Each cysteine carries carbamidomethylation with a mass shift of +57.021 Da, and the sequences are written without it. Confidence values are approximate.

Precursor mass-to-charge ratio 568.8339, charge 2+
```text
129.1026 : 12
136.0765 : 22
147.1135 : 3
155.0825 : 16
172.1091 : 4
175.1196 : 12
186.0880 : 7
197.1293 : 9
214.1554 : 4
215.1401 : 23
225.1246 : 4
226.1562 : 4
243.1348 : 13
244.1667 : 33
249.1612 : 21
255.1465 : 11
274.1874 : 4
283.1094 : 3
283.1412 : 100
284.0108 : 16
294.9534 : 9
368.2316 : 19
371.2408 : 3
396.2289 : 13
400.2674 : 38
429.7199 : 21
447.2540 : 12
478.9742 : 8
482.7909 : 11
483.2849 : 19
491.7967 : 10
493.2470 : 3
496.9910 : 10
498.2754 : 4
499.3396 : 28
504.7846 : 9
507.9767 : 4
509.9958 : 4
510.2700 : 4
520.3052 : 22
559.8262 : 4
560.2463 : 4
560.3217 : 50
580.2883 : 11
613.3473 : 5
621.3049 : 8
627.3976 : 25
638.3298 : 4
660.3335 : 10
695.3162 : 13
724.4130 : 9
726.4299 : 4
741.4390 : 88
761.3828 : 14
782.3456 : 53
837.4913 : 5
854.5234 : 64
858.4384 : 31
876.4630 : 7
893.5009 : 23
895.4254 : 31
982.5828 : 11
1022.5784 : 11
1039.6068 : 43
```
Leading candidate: PGQINQVRPK
Confidence: near certain, 99%
Modified residues: none
Formula: C49H85N17O14
Protein match: Protein Mdm4 (MDM4, O15151)
Residues: 21-30
Species: Homo sapiens
Ions assigned:
```text
129.1026 : 12 [y(1)-H2O]
136.0765 : 22 [?]
147.1135 : 3 [y(1)]
155.0825 : 16 [b(2)]
172.1091 : 4 [?]
175.1196 : 12 [?]
186.0880 : 7 [int GQ]
197.1293 : 9 [?]
214.1554 : 4 [?]
215.1401 : 23 [?]
225.1246 : 4 [?]
226.1562 : 4 [y(2)-H2O]
243.1348 : 13 [?]
244.1667 : 33 [y(2)]
249.1612 : 21 [?]
255.1465 : 11 [a(3)]
274.1874 : 4 [?]
283.1094 : 3 [?]
283.1412 : 100 [b(3)]
284.0108 : 16 [?]
294.9534 : 9 [?]
368.2316 : 19 [a(4)]
371.2408 : 3 [?]
396.2289 : 13 [b(4)]
400.2674 : 38 [y(3)]
429.7199 : 21 [?]
447.2540 : 12 [b(8)^2]
478.9742 : 8 [?]
482.7909 : 11 [?]
483.2849 : 19 [y(8)-NH3^2]
491.7967 : 10 [y(8)^2]
493.2470 : 3 [b(5)-NH3]
496.9910 : 10 [?]
498.2754 : 4 [?]
499.3396 : 28 [y(4)]
504.7846 : 9 [?]
507.9767 : 4 [?]
509.9958 : 4 [?]
510.2700 : 4 [b(5)]
520.3052 : 22 [y(9)^2]
559.8262 : 4 [p-H2O^2]
560.2463 : 4 [?]
560.3217 : 50 [p-NH3^2]
580.2883 : 11 [?]
613.3473 : 5 [?]
621.3049 : 8 [b(6)-NH3]
627.3976 : 25 [y(5)]
638.3298 : 4 [b(6)]
660.3335 : 10 [?]
695.3162 : 13 [?]
724.4130 : 9 [y(6)-NH3]
726.4299 : 4 [?]
741.4390 : 88 [y(6)]
761.3828 : 14 [?]
782.3456 : 53 [?]
837.4913 : 5 [y(7)-NH3]
854.5234 : 64 [y(7)]
858.4384 : 31 [?]
876.4630 : 7 [?]
893.5009 : 23 [b(8)]
895.4254 : 31 [?]
982.5828 : 11 [y(8)]
1022.5784 : 11 [y(9)-NH3]
1039.6068 : 43 [y(9)]
```

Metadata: The sample was obtained from Homo sapiens. The peptide ions were fragmented by HCD.